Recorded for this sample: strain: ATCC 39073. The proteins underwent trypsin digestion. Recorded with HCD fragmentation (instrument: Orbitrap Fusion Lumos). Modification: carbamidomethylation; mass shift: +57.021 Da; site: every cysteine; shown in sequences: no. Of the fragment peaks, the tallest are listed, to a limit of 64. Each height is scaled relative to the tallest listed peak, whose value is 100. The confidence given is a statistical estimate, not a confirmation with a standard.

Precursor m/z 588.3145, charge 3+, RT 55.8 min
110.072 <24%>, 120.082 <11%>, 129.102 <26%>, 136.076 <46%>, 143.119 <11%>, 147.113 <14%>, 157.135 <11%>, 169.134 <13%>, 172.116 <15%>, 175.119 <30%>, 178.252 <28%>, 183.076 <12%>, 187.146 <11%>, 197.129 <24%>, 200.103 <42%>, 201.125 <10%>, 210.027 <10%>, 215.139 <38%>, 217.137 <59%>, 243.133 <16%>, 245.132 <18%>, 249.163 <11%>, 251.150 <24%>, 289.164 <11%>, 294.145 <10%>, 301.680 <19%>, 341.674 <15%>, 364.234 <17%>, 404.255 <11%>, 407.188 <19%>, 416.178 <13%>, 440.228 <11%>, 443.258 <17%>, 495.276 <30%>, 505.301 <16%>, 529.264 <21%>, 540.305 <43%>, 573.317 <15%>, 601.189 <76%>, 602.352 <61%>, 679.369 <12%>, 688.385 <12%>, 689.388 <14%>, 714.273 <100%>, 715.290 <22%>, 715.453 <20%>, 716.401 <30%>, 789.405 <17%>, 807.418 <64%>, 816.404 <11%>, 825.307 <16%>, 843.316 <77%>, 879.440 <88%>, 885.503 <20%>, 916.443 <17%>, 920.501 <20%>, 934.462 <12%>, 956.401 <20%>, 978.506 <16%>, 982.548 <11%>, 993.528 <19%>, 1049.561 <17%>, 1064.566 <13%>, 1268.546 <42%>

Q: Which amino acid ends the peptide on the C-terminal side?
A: K = lysine.

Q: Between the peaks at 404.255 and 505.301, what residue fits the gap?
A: The observed gap, 101.046, agrees with the residue mass of threonine (T), 101.048.

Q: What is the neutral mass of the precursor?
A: 1761.922 Da = 3 × (m/z − 1.00728).

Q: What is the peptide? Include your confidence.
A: ELYIKDDGINPTGSLK (high)

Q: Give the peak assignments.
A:
mz,ion
147.113,y1+
404.255,y4+
505.301,y5+
602.352,y6+
301.680,y6++
716.401,y7+
679.369,y13++
243.133,b2+
934.462,b8+
129.102,y1-H2O+
916.443,b8-H2O+
215.139,a2+
136.076,immonium Y

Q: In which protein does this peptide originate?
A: Threonine synthase (Moth_1998, Q2RGZ5), residues 100 to 115 (other genes whose proteins hold it: 1).

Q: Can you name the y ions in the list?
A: y1, y4, y5, y6, y7 and y13.

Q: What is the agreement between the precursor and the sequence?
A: Expected m/z 588.3122; deviation +3.8 ppm.

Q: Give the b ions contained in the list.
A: b2 and b8.